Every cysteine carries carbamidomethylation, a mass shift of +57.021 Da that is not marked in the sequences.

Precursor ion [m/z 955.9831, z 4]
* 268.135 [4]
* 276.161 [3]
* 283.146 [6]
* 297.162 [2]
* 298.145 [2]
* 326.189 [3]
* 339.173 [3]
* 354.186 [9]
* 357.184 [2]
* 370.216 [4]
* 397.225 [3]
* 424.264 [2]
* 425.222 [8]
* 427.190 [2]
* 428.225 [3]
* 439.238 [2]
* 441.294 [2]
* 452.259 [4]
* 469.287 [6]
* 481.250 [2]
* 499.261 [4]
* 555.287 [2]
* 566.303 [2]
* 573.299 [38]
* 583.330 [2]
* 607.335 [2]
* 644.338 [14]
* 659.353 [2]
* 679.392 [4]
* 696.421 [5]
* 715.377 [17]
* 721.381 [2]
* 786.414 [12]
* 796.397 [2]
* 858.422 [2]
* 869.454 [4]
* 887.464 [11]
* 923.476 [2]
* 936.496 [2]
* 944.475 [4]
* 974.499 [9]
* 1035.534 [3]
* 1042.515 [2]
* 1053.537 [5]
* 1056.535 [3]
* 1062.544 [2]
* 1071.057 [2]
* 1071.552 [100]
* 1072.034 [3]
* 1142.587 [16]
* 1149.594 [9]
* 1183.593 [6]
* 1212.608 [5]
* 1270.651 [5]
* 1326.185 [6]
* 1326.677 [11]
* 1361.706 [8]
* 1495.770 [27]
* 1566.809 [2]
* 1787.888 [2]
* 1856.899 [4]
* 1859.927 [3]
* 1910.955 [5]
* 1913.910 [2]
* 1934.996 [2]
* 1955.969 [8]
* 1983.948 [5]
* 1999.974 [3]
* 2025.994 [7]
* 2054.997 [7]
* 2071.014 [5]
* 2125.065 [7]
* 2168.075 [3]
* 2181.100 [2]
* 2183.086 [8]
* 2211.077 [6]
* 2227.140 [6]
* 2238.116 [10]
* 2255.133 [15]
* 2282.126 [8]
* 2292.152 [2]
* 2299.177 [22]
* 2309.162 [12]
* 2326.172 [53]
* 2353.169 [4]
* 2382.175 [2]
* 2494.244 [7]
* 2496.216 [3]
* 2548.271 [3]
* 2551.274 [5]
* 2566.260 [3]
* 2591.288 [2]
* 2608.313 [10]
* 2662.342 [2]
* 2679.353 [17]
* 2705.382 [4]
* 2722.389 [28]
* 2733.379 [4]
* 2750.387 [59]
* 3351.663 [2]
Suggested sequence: LTTPTYGDLNHLVSATMSGVTTCLRFPGQ[Deamidated]LNADLR (unlikely); alternatively LTTPTYGDLNHLVSATMSGVTTCLRFPGQLN[Deamidated]ADLR (unlikely)
These differ only in where the modification sits.
Matched peaks (first sequence):
  887.464 y8+
  566.303 y10++
  644.338 y11++
  2238.116 y20+
  2309.162 y21+
  2608.313 y24+
  1326.677 b12+
  869.454 y8-H2O+
  1270.651 y11-NH3+
  2292.152 y21-NH3+
  2591.288 y24-NH3+
  659.353 b6-H2O+
  944.475 b9-H2O+
  1495.770 b14-NH3+
  1566.809 b15-NH3+
  1071.552 b21-H2O++
  1072.034 b21-NH3++
  1910.955 prec++

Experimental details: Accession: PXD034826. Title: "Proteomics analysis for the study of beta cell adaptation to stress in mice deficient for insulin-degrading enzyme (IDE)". The specimen is from Mus musculus. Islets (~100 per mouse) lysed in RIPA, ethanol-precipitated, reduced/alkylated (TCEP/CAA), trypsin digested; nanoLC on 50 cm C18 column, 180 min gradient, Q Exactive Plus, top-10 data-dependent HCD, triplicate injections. The enzyme used for digestion was trypsin. Peaks come from MaxQuant's processed lists, in which most multiply charged fragments are given as 1+.